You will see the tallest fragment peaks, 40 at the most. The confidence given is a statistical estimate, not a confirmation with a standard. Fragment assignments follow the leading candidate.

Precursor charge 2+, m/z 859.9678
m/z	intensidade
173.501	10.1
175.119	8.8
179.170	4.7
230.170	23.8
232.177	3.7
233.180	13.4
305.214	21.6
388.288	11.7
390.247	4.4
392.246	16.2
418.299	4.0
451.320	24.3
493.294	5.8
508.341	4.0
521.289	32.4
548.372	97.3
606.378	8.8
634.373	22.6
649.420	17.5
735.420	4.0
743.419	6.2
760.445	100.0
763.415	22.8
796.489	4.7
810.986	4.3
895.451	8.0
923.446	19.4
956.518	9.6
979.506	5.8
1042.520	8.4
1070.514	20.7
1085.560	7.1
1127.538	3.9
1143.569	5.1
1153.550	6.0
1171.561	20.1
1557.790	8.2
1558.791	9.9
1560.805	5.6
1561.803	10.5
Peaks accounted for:
451.320  y1 +K[+304.2071]
548.372  y2 +P
649.420  y3 +T
796.489  y4 +F
956.518  y5 +C[+57.0215]
1085.560  y6 +E
392.246  b1 +[+304.2071]-S
521.289  b2 +E
634.373  b3 +I
763.415  b4 +E
923.446  b5 +C[+57.0215]
1070.514  b6 +F
1171.561  b7 +T
1153.550  b7-18
493.294  a2
606.378  a3
735.420  a4
895.451  a5
1042.520  a6
1143.569  a7
305.214  tag ion
Proposed sequence: [+304.2071]-SEIEC[+57.0215]FTPK[+304.2071]
Estimated probability: 99%
Mass error: +0.3 ppm
Backbone bonds with an ion: 8 of 8
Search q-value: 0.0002
Measured neutral mass: 1717.921 Da
Order not fixed by the main ion series: none

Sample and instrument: The sample derives from Rattus norvegicus. Conditions of this sample: material: whole brain. Protease: trypsin. The mass spectrometer used was Orbitrap Fusion, with HCD as the fragmentation method.